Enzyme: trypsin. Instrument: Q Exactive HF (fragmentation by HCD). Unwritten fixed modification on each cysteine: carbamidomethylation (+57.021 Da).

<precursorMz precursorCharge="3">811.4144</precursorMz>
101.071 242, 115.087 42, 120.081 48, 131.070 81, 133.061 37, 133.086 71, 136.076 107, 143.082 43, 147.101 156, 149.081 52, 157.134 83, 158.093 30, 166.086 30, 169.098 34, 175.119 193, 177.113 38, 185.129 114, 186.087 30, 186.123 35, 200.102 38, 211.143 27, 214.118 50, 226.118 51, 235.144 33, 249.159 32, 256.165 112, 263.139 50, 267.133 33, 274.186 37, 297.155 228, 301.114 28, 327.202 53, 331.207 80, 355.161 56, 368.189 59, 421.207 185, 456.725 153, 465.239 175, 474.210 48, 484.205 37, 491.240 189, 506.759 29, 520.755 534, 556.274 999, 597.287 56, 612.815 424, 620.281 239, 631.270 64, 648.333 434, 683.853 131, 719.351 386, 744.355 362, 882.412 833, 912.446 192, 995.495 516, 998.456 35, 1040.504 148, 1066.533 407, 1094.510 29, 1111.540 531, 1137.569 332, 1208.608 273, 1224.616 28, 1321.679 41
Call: IPQEEFPAQALAAAIYVECGVR
P(correct): 90%
Not ruled out: PIQEEFPAQALAAAIYVECGVR, 5%
Modified residues: only the fixed ones; Chemical formula: C109H170N28O33S; Monoisotopic mass: 2431.2206 Da; Precursor error: +0.3 ppm; Explained intensity: 64%; Residues the ladder does not order: I1-P2, Q3-E5, P7-A8
Fragment matches, assuming the first:
ion	m/z
immonium Q	101.071
internal-AA-28	115.087
immonium F	120.081
immonium Y	136.076
internal-AA	143.082
internal-AL-28	157.134
y1-17	158.093
internal-PA	169.098
y1	175.119
internal-AL	185.129
internal-AQ	200.102
b2	211.143
internal-AAA	214.118
internal-PQ	226.118
internal-YV-28	235.144
internal-ALA	256.165
internal-YV	263.139
y2	274.186
internal-PAQ	297.155
internal-ALAA	327.202
y3	331.207
internal-PQE	355.161
internal-PAQA	368.189
y4-17	474.210
internal-PQEE	484.205
y4	491.240
b5	597.287
y5	620.281
internal-PQEEF	631.270
y6	719.351
b6	744.355
y7	882.412
b8	912.446
y8	995.495
b9	1040.504
y9	1066.533
b10-17	1094.510
b10	1111.540
y10	1137.569
y11	1208.608
b11	1224.616
y12	1321.679